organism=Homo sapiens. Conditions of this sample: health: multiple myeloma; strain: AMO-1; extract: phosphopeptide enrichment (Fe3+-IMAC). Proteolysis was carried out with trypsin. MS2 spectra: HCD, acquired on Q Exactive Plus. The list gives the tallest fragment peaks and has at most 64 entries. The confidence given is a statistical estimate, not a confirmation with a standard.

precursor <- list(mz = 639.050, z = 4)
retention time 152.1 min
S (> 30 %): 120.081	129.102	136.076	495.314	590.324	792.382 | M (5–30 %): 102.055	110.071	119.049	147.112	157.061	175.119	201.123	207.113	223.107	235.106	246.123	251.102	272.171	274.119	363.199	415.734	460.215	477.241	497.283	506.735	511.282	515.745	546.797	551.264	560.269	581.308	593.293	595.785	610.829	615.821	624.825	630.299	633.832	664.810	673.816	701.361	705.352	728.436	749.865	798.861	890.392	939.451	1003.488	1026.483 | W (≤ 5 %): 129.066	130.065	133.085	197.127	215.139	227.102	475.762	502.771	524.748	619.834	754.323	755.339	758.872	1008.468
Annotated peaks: 120.081 = immonium F; 136.076 = immonium Y; 175.119 = y1; 207.113 = int(SF-CO); 223.107 = int(SY-CO); 235.106 = int(SF); 251.102 = int(SY); 363.199 = y3; 460.215 = y4-NH3; 475.762 = b9-H3PO4++; 477.241 = y4; 495.314 = b4-H3PO4; 511.282 = b10-H3PO4++; 515.745 = b9-H2O++; 524.748 = b9++; 546.797 = b11-H3PO4++; 551.264 = b10-H2O++; 560.269 = b10++; 590.324 = y5; 593.293 = b4; 595.785 = b11++; 630.299 = b12-H2O++; 633.832 = b13-H3PO4++; 673.816 = b13-H2O++; 705.352 = y6; 755.339 = b14-H2O++; 758.872 = b15-H3PO4++; 792.382 = y7; 798.861 = b15-H2O++; 939.451 = y8; 1008.468 = y9-H2O; 1026.483 = y9
Putative peptide: RRLS[Phospho]PPSSSAASSYSFSDLNSTR (0.98)
Calculated mass: 2552.1657 Da; Share of listed intensity explained: 71%; Organism: Homo sapiens; Neutral mass: 2552.171 Da; Order taken from the database: R1-S4, P5-S9, S12-Y14, S21-T22